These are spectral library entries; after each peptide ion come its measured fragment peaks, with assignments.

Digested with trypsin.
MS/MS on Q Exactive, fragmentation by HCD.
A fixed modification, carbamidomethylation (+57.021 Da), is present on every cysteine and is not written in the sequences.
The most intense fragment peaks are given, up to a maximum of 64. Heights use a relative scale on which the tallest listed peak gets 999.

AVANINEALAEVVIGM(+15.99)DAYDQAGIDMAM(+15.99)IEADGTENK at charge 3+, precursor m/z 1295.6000
285.156 98 int(VAN)
292.129 226
299.171 99 int(ANI)
315.129 211 int(NEA)
320.091 232 int(GM(+15.99)D)
334.106 106 int(M(+15.99)DA)
356.193 249 b4+
372.187 196 y3-H2O+
390.198 97 y3+
391.127 195 int(GM(+15.99)DA)
414.270 232
424.253 93
428.214 82 int(INEA)
433.175 99 int(IGM(+15.99)D)
441.282 89 a5+
452.249 246 b5-NH3+
469.277 231 b5+
525.231 86
542.256 96
548.267 999 y5+
598.318 88
663.295 643 y6+
684.331 95
695.332 87 b7-NH3+
696.337 100
709.351 103
712.358 98 b7+
726.376 84
734.331 673 y7+
766.369 189 b8-NH3+
783.398 283 b8+
845.362 208 y8-H2O+
863.373 850 y8+
868.309 93
879.458 209 b9-NH3+
881.370 85
896.479 333 b9+
967.520 223 b10+
976.455 406 y9+
1025.526 189
1059.496 175 y10-CH4SO+
1096.563 416 b11+
1123.491 222 y10+
1130.528 218 y11-CH4SO+
1178.613 99 b12-NH3+
1194.538 346 y11+
1195.633 273 b12+
1325.568 271 y12+
1376.599 382 y13-CH4SO+
1440.591 834 y13+
1546.703 299 y15-CH4SO+
1610.703 609 y15+
1639.783 157
1681.750 316 y16+
1682.753 384 y16+ iso1
1683.734 233
1688.826 91
1792.766 139 y17-NH3+
1924.829 92 y18+
1925.826 220
2071.581 82
2199.064 82
2201.056 177
3923.297 83
Probability correct: 99%